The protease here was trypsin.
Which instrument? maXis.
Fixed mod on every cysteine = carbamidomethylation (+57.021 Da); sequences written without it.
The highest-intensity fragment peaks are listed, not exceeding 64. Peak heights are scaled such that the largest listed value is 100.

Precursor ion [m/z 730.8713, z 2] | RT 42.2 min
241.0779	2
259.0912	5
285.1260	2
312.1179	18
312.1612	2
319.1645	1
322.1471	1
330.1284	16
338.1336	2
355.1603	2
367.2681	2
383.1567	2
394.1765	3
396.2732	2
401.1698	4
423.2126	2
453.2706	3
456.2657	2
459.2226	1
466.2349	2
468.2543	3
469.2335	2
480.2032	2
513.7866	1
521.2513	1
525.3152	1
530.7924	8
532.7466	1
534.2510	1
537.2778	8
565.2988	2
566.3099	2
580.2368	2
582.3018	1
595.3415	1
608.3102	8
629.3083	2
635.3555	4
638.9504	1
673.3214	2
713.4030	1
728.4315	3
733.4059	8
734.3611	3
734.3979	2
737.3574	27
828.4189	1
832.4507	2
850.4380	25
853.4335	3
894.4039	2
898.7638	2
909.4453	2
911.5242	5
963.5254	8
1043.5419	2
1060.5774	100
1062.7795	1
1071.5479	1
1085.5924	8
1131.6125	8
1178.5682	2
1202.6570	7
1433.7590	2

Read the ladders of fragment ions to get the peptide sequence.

The precursor has m/z 730.8713 and charge 2+, which gives a neutral mass of 1459.728 Da.

y series, reading in from the C-terminus, initial value water plus a proton (19.018):
y ion 466.2349: +447.2171 = a gap that this step does not resolve
y ion 537.2778: +71.0429 = A
y ion 608.3102: +71.0324 = A
y ion 737.3574: +129.0472 = E
y ion 850.4380: +113.0806 = L/I
y ion 963.5254: +113.0874 = L/I
y ion 1060.5774: +97.0520 = P
y ion 1131.6125: +71.0351 = A
y ion 1202.6570: +71.0445 = A
MH+ minus the last y ion: 258.08 = tentatively E + E

From a start of one proton (1.007), the b ions read from the N-terminal end:
b2 259.0912: +258.0839 = tentatively E + E
b3 330.1284: +71.0372 = A
b4 401.1698: +71.0414 = A
b ion 853.4335: +452.2637 = a gap that this step does not resolve

The steps fix {258.0839}AAPLLEAA{447.2171}, where a mass stands for residues that they leave open. L = Leu or Ile.

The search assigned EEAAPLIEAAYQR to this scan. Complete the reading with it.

258.0839: EE, 258.085 by calculation
447.2171: YQR, 447.223 by calculation
The peptide's calculated mass is 1459.731 Da.

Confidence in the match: 0.99
Labelled peaks: {"b(2)-H2O": 241.0779, "b(2)": 259.0912, "b(3)-H2O": 312.1179, "b(3)": 330.1284, "b(4)-H2O": 383.1567, "b(4)": 401.1698, "internal PLIE": 453.2706, "y(3)": 466.2349, "b(5)-H2O": 480.2032, "y(9)²⁺": 530.7924, "y(4)": 537.2778, "y(10)²⁺": 566.3099, "internal PLIEAA": 595.3415, "y(5)": 608.3102, "y(6)": 737.3574, "y(7)": 850.4380, "b(8)": 853.4335, "y(8)": 963.5254, "y(9)-NH3": 1043.5419, "y(9)": 1060.5774, "y(10)": 1131.6125, "y(11)": 1202.6570}